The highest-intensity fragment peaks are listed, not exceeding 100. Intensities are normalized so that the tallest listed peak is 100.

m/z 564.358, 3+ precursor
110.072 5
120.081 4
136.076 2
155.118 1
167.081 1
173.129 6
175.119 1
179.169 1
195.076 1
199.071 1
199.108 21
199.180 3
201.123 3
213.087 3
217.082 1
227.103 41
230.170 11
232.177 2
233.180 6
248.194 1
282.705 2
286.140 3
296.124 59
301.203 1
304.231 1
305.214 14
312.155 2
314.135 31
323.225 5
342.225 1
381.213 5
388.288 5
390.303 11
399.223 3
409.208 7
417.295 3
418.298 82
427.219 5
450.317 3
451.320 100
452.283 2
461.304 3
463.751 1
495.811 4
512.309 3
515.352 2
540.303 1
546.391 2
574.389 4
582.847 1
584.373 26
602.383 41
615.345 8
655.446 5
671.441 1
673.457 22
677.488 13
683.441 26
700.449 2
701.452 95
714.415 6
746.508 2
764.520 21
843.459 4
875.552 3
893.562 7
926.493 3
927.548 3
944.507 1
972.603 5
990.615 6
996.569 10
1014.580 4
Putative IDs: {"(tmtpro)-LPSVPESLLK(tmtpro)": "99%"}
PTMs: a TMTpro tag on the N-terminus and a TMTpro tag on K10
Calculated mass: 1690.0526 Da
Explained intensity: 85%
Cleavages seen: 9 of 9
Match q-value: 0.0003
From protein: Large ribosomal subunit protein uL30 (RPL7, A0A9F2NHL4)
Protein positions: 21-30
Protein's organism: Python bivittatus
Observed mass: 1690.052 Da
Interpreted peaks: 451.320 is y1 | 701.452 is b4 | 418.298 is b1 | 296.124 is internal-PES-H2O | 227.103 is internal-PE | 602.383 is b3 | 314.135 is internal-PES | 683.441 is b4-H2O | 584.373 is b3-H2O | 673.457 is a4 | 764.520 is y4 | 199.108 is internal-PE-CO | 305.214 is cleaved tag | 677.488 is y3 | 390.303 is a1 | 996.569 is b7-H2O | 893.562 is y5 | 990.615 is y6 | 173.129 is internal-SL-CO | 972.603 is y6-H2O | 381.213 is internal-PSVP | 427.219 is internal-PESL | 574.389 is a3 | 495.811 is y6^2+ | 1014.580 is b7 | 927.548 is b6 | 201.123 is internal-SL | 875.552 is y5-H2O | 546.391 is y2-H2O | 515.352 is b2 | 282.705 is y2^2+ | 746.508 is y4-H2O | 540.303 is internal-PESLL | 199.071 is internal-ES-H2O | 217.082 is internal-ES

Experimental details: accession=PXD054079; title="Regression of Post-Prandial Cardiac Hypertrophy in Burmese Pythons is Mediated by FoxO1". The sample originates from Python bivittatus. Enzymatic digestion was performed using trypsin. Instrument used: Q Exactive HF-X. Note that fragments of known charge are reported as if singly charged.